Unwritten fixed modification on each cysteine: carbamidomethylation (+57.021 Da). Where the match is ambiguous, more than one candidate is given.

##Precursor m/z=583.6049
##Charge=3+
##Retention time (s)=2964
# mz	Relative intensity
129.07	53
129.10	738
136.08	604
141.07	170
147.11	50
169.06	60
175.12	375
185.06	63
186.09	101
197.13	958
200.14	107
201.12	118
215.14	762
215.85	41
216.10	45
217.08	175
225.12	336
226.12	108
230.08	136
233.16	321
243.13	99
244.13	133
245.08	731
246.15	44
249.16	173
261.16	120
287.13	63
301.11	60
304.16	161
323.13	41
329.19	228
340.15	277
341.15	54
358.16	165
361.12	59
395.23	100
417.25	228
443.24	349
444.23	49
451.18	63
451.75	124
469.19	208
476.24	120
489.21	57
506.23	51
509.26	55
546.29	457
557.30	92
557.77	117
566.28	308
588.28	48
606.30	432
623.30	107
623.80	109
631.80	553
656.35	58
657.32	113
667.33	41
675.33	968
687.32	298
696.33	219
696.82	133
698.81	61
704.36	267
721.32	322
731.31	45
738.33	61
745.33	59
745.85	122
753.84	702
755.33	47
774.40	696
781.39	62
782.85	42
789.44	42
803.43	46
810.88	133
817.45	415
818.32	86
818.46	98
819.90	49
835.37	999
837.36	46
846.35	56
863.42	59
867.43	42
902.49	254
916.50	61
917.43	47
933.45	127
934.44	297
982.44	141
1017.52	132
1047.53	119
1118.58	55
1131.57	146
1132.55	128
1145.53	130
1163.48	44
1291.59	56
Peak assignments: 175.12 y1 +R; 304.16 y2 +E; 417.25 y3 +L; 546.29 y4 +E; 675.33 y5 +E; 774.40 y6 +V; 902.49 y7 +K; 451.75 y7 2+; 1017.52 y8 +D; 509.26 y8 2+; 1131.57 y9 +N; 566.28 y9 2+; 631.80 y10 2+ +M; 696.33 y11 2+ +E; 753.84 y12 2+ +D; 243.13 b2 +EL; 358.16 b3 +D; 287.13 y2-NH3; 657.32 y5-H2O; 443.24 y7-NH3 2+; 557.77 y9-NH3 2+; 687.32 y11-H2O 2+; 745.33 y12-NH3 2+; 225.12 b2-H2O; 340.15 b3-H2O; 469.19 b4-H2O; 215.14 a2; 217.08 internal DE-CO; 230.08 internal ND; 244.13 internal DK; 245.08 internal DE; 361.12 internal MND; 489.21 internal MNDK
First choice: ELDEMNDKVEELER
Confidence: 99%
Could also be: none
PTMs: none
Formula: C71H117N19O30S
Calculated mass: 1747.7934 Da
Precursor mass error: -0.3 ppm
Explained intensity: 49%
Cleavages seen: 12 of 13
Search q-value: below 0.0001
Neutral mass: 1747.793 Da
Likely co-fragmented peptide: IFAKDELVNDYNGPR, 3+, precursor 584.30. Ions: 261.16 b2; 329.19 y3; 606.30 y5; 704.36 b6; 721.32 y6; 817.45 b7; 835.37 y7; 934.44 y8; 1047.53 y9; 1291.59 y11

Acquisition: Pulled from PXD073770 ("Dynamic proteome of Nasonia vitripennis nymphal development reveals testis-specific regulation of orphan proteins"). Sample from Nasonia vitripennis. Enzymatic digestion was performed using trypsin. Acquisition instrument: Q Exactive HF.